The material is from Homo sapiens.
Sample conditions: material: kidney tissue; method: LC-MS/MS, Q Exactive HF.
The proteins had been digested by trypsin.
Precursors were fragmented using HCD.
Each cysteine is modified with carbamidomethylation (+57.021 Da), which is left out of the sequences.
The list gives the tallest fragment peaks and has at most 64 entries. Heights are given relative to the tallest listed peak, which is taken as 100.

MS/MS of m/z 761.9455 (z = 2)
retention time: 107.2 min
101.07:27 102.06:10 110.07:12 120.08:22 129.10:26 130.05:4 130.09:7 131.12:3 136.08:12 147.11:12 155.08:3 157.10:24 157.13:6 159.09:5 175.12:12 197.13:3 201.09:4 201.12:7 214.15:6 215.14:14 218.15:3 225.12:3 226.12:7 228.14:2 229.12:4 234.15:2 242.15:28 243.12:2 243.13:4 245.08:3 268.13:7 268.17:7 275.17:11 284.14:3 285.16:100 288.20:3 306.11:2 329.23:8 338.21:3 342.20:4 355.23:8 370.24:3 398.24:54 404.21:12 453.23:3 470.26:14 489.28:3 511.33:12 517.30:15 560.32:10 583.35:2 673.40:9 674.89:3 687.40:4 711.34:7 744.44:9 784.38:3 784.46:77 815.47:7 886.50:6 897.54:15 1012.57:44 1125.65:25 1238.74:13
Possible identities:
- (+43.01)-IQLLDLPGIIEGAK	high, 99%
Mods: carbamylation on the N-terminus
Calculated mass: 1521.8766 Da
Mass error: -0.1 ppm
Protein: Developmentally-regulated GTP-binding protein 1 (DRG1, Q9Y295)
Residues: 113-126
Species: Homo sapiens
Observed mass: 1521.876 Da
Annotated peaks: 285.16 [b2], 784.46 [y8], 398.24 [b3], 1012.57 [y10], 242.15 [internal QL], 101.07 [imm. Q], 129.10 [a1], 1125.65 [y11], 157.10 [b1], 897.54 [y9], 517.30 [y5], 215.14 [internal IE-CO], 470.26 [internal QLLD], 1238.74 [y12], 404.21 [y4], 147.11 [y1], 511.33 [b4], 275.17 [y3], 102.06 [imm. E], 355.23 [internal QLL], 268.13 [b2-NH3], 268.17 [internal LPG], 201.12 [y2-NH3], 130.09 [y1-NH3], 214.15 [internal QL-CO], 342.20 [internal LLD], 243.13 [internal IE], 687.40 [y7], 229.12 [internal LD], 370.24 [a3], 225.12 [internal IE-H2O], 674.89 [y13-H2O^2], 155.08 [internal PG], 218.15 [y2]